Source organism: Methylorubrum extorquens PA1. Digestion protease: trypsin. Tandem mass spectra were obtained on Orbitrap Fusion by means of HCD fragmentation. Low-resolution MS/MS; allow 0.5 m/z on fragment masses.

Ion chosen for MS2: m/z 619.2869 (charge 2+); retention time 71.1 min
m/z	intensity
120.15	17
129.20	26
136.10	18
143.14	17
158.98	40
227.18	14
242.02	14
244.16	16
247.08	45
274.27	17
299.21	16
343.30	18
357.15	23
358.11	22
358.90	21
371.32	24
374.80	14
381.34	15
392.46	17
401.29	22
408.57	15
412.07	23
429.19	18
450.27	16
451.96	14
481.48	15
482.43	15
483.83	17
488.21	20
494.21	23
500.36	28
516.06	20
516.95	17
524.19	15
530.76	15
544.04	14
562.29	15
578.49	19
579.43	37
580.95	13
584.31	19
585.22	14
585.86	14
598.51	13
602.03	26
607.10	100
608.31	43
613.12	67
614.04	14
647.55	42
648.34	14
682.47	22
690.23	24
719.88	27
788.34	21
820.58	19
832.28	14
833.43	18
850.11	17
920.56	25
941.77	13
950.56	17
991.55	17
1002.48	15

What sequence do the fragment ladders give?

The precursor ion at m/z 619.2869 carries charge 2+, so its neutral mass is 1236.559 Da.

y series, C-terminal residue first, counted from water plus a proton (19.018):
y2 274.27: +255.25 = possibly R + V
y3 371.32: +97.05 = P
y4 500.36: +129.04 = E
y5 647.55: +147.19 = F
y6 833.43: +185.88 = W
y7 920.56: +87.13 = S
y8 991.55: +70.99 = A
Going from the last y ion to the whole peptide (MH+): 246.02 = possibly D + M, or F + V, or M(+15.99) + V

These singly charged ions give only part of the sequence: {246.02}ASWFEP{255.25}.

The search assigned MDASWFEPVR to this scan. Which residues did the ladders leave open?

MD weighs 246.067, for the gap of 246.02.
VR weighs 255.170, for the gap of 255.25.
The peptide's calculated mass is 1236.560 Da.

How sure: firm
Marked peaks: 274.27 is y2, 371.32 is y3, 500.36 is y4, 647.55 is y5, 833.43 is y6, 920.56 is y7, 991.55 is y8, 247.08 is b2, 120.15 is F immonium, 158.98 is W immonium